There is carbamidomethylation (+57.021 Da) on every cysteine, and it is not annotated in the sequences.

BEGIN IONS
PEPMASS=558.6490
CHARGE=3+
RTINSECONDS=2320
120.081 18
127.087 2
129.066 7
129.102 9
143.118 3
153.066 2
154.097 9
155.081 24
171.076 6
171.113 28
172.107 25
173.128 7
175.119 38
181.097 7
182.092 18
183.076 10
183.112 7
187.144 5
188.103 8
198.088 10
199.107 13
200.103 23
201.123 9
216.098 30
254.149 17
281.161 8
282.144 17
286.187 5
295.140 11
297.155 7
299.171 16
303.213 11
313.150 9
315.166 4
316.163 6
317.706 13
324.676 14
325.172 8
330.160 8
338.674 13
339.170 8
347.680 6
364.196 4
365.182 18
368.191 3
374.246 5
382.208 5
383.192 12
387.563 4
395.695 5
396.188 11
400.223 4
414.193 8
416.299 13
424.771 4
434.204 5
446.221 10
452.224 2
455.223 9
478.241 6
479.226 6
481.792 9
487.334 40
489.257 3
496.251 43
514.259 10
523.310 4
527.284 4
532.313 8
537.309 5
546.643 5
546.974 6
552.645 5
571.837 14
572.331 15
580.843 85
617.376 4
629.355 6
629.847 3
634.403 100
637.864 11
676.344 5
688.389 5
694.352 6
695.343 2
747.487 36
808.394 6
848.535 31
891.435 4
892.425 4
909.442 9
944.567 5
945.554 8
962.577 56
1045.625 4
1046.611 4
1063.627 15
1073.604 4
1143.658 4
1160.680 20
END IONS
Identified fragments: y5+ at 634.403, y10++ at 580.843, y8+ at 962.577, b5-H2O+ at 496.251, y4+ at 487.334, y1+ at 175.119, y6+ at 747.487, y7+ at 848.535, internal-TN at 216.098, internal-AV at 171.113, a2+ at 172.107, b2+ at 200.103, y10+ at 1160.680, b2-H2O+ at 182.092, imm F at 120.081, b3-NH3+ at 282.144, b3+ at 299.171, y10-NH3++ at 572.331, y9+ at 1063.627, y10-H2O++ at 571.837, y5++ at 317.706, y3+ at 416.299, internal-PT at 199.107, b4-NH3+ at 383.192, internal-TNP-H2O at 295.140, y11++ at 637.864, y2+ at 303.213, b5+ at 514.259, internal-TN-H2O at 198.088, b2-NH3+ at 183.076, b9-H2O+ at 909.442, internal-VT at 201.123, y8++ at 481.792, internal-TNP at 313.150, y8-NH3+ at 945.554, b3-H2O+ at 281.161, y9++ at 532.313, internal-TN-CO at 188.103, internal-VTN-H2O at 297.155, internal-PT-H2O at 181.097, internal-VT-H2O at 183.112, internal-VT-CO at 173.128, b7-H2O+ at 694.352, y11-NH3++ at 629.355, b8-H2O+ at 808.394, b4-H2O+ at 382.208, y6++ at 374.246, y2-NH3+ at 286.187, precursor-H2O+++ at 552.645, y12++ at 688.389, y8-H2O+ at 944.567, y9-H2O++ at 523.310, y7++ at 424.771, b4+ at 400.223, internal-PTNTL at 527.284, y10-NH3+ at 1143.658, internal-VTN at 315.166, y5-NH3+ at 617.376, internal-AV-CO at 143.118
Assignment: QAVTNPTNTLFAIKR
Probability correct: 0.99
Modifications: none
Monoisotopic mass: 1672.9261 Da
Protein match: Chaperone protein DnaK (dnaK, P20442)
Species: Caulobacter vibrioides
Neutral mass: 1672.925 Da
Residues the ladder does not order: Q1-A2

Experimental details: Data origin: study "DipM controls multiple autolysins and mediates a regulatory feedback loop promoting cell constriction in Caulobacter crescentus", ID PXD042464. Origin (species): Caulobacter vibrioides. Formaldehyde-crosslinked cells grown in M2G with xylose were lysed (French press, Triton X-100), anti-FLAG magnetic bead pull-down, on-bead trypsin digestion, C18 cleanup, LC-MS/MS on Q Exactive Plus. Experimental condition: strain: NA1000 derivative; material: cells; extract: anti-FLAG co-immunoprecipitation after formaldehyde crosslinking. Proteolysis: trypsin. The spectra come from Q Exactive Plus, and fragmentation was by HCD.